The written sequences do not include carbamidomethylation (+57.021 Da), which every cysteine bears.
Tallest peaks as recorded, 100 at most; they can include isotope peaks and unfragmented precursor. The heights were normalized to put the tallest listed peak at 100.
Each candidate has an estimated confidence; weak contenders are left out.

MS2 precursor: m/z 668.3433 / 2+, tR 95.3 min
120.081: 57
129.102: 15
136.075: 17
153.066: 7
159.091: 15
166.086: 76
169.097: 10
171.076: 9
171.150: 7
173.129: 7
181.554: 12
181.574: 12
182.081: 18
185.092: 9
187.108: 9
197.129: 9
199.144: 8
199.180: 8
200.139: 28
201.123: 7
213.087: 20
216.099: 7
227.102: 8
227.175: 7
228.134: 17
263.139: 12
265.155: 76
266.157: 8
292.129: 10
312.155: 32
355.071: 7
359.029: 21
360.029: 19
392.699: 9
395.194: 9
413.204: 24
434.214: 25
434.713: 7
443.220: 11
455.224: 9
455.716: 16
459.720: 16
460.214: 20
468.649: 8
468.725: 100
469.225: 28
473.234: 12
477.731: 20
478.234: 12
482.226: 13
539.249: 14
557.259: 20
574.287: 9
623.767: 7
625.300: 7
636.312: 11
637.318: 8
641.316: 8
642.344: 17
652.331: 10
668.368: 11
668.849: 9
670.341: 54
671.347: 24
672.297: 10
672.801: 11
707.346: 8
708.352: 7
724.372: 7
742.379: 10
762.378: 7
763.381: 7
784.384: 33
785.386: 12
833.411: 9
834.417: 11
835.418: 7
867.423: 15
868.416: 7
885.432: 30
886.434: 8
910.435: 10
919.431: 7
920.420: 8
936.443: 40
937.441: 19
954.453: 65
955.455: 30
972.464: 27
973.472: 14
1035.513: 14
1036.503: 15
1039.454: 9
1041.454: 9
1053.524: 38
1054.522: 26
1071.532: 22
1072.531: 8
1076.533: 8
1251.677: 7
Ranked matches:
  DPVTSGLNTSVVF: 0.98
Molecular formula: C59H94N14O21
Bond coverage: 10 of 12
Protein: Synaptophysin (SYP, P08247)
Protein's organism: Homo sapiens
Neutral mass: 1334.672 Da
Peptide ends: one end was not made by the enzyme
What each peak is:
imm. F 120.081
y1+ 166.086
internal SV-H2O 169.097
internal VV-CO 171.150
internal VT-CO 173.129
a2+ 185.092
internal SV 187.108
internal PV 197.129
internal VV 199.144
internal LN-CO 200.139
internal VT 201.123
b2+ 213.087
internal NT 216.099
internal LN 228.134
y2+ 265.155
y2+ iso1 266.157
b3+ 312.155
b4-H2O+ 395.194
b4+ 413.204
b5-H2O+ 482.226
b6-H2O+ 539.249
b6+ 557.259
a7+ 642.344
b7-H2O+ 652.331
b7+ 670.341
b7+ iso1 671.347
b8+ 784.384
b8+ iso1 785.386
b9-H2O+ 867.423
b9+ 885.432
b9+ iso1 886.434
b10-H2O+ 954.453
b10-H2O+ iso1 955.455
b10+ 972.464
b10+ iso1 973.472
b11-H2O+ 1053.524
b11-H2O+ iso1 1054.522
b11+ 1071.532
b11+ iso1 1072.531

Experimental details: The analysed material came from Homo sapiens. Protein digestion was performed with chymotrypsin. Measured on Orbitrap Eclipse (HCD).